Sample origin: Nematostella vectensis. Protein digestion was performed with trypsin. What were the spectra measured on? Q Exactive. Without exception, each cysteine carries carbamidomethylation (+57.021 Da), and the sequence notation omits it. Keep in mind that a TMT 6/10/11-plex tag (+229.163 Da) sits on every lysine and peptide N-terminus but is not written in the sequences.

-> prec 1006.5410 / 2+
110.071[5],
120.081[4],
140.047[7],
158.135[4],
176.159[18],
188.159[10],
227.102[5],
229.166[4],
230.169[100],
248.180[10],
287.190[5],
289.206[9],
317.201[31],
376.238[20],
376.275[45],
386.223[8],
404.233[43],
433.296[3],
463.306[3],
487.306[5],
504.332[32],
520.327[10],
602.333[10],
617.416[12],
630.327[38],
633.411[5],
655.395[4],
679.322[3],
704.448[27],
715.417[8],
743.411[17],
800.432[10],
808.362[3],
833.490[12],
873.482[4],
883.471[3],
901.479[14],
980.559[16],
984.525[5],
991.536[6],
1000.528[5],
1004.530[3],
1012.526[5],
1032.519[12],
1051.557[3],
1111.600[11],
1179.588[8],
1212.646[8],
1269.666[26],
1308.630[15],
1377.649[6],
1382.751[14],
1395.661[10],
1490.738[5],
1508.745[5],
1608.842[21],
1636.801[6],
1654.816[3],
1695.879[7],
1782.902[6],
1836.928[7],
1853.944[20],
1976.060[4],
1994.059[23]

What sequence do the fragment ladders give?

A neutral mass of 2011.067 Da follows from the precursor at m/z 1006.5410 with charge 2+.

With water plus a proton (19.018) as the starting point, the y ladder from the C-terminus reads:
y1 376.275: +357.257 = K(+229.16)
y2 504.332: +128.057 = Q
y3 617.416: +113.084 = L/I
y4 704.448: +87.032 = S
y5 833.490: +129.042 = E
y6 980.559: +147.069 = F
y7 1111.600: +131.041 = M
y8 1212.646: +101.046 = T
y9 1269.666: +57.020 = G
y10 1382.751: +113.085 = L/I
y12 1608.842: +226.091 = a gap (could be E + P, in either order)
y13 1695.879: +87.037 = S
Intact peptide (MH+) less the final y ion: 316.20 = S with the terminal +229.16

b ions, from the N-terminus, starting at a proton (1.007):
b1 317.201: +316.194 = S with the terminal +229.16
b2 404.233: +87.032 = S
b4 630.327: +226.094 = a gap (could be E + P, in either order)
b5 743.411: +113.084 = L/I
b6 800.432: +57.021 = G
b7 901.479: +101.047 = T
b8 1032.519: +131.040 = M
b9 1179.588: +147.069 = F
b10 1308.630: +129.042 = E
b11 1395.661: +87.031 = S
b12 1508.745: +113.084 = L/I
b13 1636.801: +128.056 = Q
Subtract the last b ion from the whole peptide (MH+, less water): 357.26 = K(+229.16)

From these steps alone: SS<gap 226.094>LGTMFESLQK. L stands for leucine or isoleucine, which have the same mass.

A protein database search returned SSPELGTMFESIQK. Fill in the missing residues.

PE accounts for the 226.094 gap (calc. 226.095).
Total: 2011.070 Da calculated, 2011.067 Da from the precursor.

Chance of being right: 99%
Fragment annotation:
y1	376.275
y2	504.332
y3	617.416
y4	704.448
y5	833.490
y6	980.559
y7	1111.600
y8	1212.646
y9	1269.666
y10	1382.751
y12	1608.842
y13	1695.879
b1	317.201
b2	404.233
b4	630.327
b5	743.411
b6	800.432
b7	901.479
b8	1032.519
b9	1179.588
b10	1308.630
b11	1395.661
b12	1508.745
b13	1636.801
y2-17	487.306
b2-18	386.223
b7-18	883.471
b11-18	1377.649
b12-18	1490.738
a1	289.206
a2	376.238
a4	602.333
a5	715.417
a7	873.482
a8	1004.530
int. PE	227.102
imm. F	120.081
whole tag	230.169